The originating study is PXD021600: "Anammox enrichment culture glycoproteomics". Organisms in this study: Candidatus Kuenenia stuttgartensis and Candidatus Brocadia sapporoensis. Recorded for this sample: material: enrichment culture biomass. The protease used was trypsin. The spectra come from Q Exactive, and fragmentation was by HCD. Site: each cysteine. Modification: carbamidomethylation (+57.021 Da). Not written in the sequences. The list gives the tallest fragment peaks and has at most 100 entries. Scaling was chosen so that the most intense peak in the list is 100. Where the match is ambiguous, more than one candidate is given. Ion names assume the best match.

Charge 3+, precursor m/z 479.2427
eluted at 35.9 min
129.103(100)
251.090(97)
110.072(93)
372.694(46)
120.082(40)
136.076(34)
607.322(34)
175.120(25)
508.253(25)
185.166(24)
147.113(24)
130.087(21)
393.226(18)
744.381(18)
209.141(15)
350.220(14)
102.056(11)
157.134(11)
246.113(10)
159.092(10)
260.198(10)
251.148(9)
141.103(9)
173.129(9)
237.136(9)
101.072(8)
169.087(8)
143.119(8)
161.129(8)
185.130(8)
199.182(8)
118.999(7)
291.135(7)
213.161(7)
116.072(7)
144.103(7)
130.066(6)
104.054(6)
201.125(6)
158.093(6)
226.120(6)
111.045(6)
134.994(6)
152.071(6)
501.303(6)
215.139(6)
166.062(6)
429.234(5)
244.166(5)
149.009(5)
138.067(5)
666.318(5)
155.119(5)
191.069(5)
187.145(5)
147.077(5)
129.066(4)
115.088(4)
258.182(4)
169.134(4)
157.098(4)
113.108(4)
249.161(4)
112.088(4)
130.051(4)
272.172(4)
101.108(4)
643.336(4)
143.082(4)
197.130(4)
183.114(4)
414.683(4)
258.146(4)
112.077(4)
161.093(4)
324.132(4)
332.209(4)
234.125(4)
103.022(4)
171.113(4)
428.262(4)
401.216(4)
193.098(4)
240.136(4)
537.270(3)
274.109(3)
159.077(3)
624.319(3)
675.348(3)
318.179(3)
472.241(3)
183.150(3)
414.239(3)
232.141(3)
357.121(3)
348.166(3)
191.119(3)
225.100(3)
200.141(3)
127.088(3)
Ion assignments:
147.113,y1
318.179,y3
472.241,b4
129.103,y1-H2O
130.087,y1-NH3
401.216,y4-CH4SO
643.336,y6-CH4SO
101.108,a1
102.056,imm(E)
104.054,imm(M)
Candidate sequences:
* KIDDVSALEM[+15.9949]GNK, 85%
PTMs: oxidation on M10 | Matched intensity: 17% | Backbone bonds with an ion: 3 of 12 | Organism: Kuenenia stuttgartiensis | Order not fixed by the main ion series: K1-D4, V5-M10, G11-N12